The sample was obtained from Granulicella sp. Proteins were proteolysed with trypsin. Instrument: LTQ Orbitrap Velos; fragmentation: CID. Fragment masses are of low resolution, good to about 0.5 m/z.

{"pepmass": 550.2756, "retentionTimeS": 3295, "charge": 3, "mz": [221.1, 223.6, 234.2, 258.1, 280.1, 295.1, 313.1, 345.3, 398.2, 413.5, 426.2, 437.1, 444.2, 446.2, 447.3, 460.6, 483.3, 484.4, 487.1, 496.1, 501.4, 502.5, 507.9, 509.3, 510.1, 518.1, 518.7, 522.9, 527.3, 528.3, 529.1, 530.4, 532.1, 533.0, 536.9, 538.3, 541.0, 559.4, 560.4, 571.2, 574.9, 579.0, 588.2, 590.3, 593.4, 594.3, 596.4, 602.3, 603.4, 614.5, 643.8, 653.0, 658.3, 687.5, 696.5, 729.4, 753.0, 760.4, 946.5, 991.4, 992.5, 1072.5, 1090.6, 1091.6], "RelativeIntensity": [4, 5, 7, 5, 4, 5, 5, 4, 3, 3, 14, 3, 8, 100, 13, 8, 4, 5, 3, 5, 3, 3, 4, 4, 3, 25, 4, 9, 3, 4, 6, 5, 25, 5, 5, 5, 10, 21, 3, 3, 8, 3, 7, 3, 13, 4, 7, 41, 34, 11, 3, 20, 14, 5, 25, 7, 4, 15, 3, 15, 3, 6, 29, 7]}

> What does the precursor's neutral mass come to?
Computed: 1647.805 Da. Method: (m/z − 1.00728) × 3.

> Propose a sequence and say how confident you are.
{"SGLSVGLDDM(ox)VIPDSK": "confident"}

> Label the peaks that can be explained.
y4++ 223.6, y2+ 234.2, b3+ 258.1, b4+ 345.3, b5-H2O+ 426.2, b5+ 444.2, y4+ 446.2, y4+ 13C 447.3, b6-H2O+ 483.3, b6+ 501.4, y9++ 518.1, y5+ 559.4, y5+ 13C 560.4, y10++ 574.9, b12-H2O++ 593.4, b7-H2O+ 596.4, b12++ 602.3, b7+ 614.5, y12++ 653.0, y6+ 658.3, y13++ 696.5, b8+ 729.4, y14++ 753.0, b10+ 991.4, b10+ 13C 992.5, b11-H2O+ 1072.5, b11+ 1090.6, b11+ 13C 1091.6

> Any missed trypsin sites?
No missed sites.